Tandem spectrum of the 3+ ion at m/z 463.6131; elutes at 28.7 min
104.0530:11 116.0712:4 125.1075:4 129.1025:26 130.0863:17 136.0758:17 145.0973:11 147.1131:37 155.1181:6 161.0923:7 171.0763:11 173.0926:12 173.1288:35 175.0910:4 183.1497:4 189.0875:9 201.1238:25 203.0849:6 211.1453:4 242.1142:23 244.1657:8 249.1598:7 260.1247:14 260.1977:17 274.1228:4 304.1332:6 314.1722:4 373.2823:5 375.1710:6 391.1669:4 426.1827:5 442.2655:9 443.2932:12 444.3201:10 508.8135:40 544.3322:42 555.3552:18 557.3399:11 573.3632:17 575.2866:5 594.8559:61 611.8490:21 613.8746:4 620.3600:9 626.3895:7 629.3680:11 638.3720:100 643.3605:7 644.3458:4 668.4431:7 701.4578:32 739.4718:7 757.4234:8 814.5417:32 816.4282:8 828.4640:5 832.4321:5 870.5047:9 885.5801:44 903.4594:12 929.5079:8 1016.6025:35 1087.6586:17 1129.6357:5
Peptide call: LSTAMALKEALIK [high, 99%]
Mods: none
Calculated monoisotopic mass: 1387.8109 Da
Precursor mass error: +4.7 ppm
Explained intensity: 77%
Bonds covered: 12 of 12
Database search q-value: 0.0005
Organism: Methanococcus maripaludis
Neutral mass: 1387.817 Da
Order not fixed by the main ion series: none
Annotation:
104.0530 11 Imm-M
116.0712 4 ?
125.1075 4 ?
129.1025 26 y1-H2O
130.0863 17 y1-NH3
136.0758 17 ?
145.0973 11 int TA-CO
147.1131 37 y1
155.1181 6 ?
161.0923 7 int ST-CO
171.0763 11 int ST-H2O
173.0926 12 int TA
173.1288 35 a2
175.0910 4 int AM-CO
183.1497 4 ?
189.0875 9 int ST
201.1238 25 b2
203.0849 6 int AM
211.1453 4 ?
242.1142 23 int STA-H2O
244.1657 8 ?
249.1598 7 ?
260.1247 14 int STA
260.1977 17 y2
274.1228 4 int AMA
304.1332 6 int TAM
314.1722 4 int EAL
373.2823 5 y3
375.1710 6 int TAMA
391.1669 4 int STAM
426.1827 5 ?
442.2655 9 int ALKE
443.2932 12 y8 2+
444.3201 10 y4
508.8135 40 y9 2+
544.3322 42 y10 2+
555.3552 18 y5-H2O
557.3399 11 ?
573.3632 17 y5
575.2866 5 b6
594.8559 61 y11 2+
611.8490 21 ?
613.8746 4 ?
620.3600 9 ?
626.3895 7 ?
629.3680 11 y12-H2O 2+
638.3720 100 y12 2+
643.3605 7 ?
644.3458 4 ?
668.4431 7 ?
701.4578 32 y6
739.4718 7 ?
757.4234 8 ?
814.5417 32 y7
816.4282 8 ?
828.4640 5 ?
832.4321 5 ?
870.5047 9 ?
885.5801 44 y8
903.4594 12 ?
929.5079 8 ?
1016.6025 35 ?
1087.6586 17 y10
1129.6357 5 b11

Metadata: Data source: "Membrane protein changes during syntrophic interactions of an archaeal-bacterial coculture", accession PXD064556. The study covers Nitratidesulfovibrio vulgaris str. Hildenborough and Methanococcus maripaludis S2. The sample: treatment: monoculture; material: whole cells; medium: CCMA medium, anaerobic, 37 °C; time: stationary phase. Peptides were generated by digestion with trypsin. Run on Orbitrap Exploris 480, fragmented with HCD.